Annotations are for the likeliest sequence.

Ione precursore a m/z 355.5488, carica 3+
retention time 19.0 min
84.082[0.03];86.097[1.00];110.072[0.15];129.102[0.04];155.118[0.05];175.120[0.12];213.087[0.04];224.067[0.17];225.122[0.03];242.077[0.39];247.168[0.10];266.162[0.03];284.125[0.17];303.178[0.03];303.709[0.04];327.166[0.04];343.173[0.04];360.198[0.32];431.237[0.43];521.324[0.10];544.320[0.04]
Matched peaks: 175.120 y1 +R, 303.178 y3 +GA, 360.198 y4 +G, 431.237 y5 +A, 544.320 y6 +I, 266.162 b2 +HK, 521.324 b5 +AAL, 343.173 y4-NH3, 84.082 imm. K-NH3, 86.097 imm. L/I, 110.072 imm. H
Likeliest peptide: HKAALIAGGAR
Match probability: 99%
Modified residues: none
Formula: C46H81N17O12
Calculated monoisotopic mass: 1063.6251 Da
Share of listed intensity explained: 68%
Bonds covered: 6 of 10
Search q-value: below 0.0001
Measured neutral mass: 1063.625 Da

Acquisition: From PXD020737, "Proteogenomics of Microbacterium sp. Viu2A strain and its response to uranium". Organism of origin: Microbacterium sp. Conditions of this sample: strain: Viu2A. Digested with trypsin. Spectra were acquired on Q Exactive HF.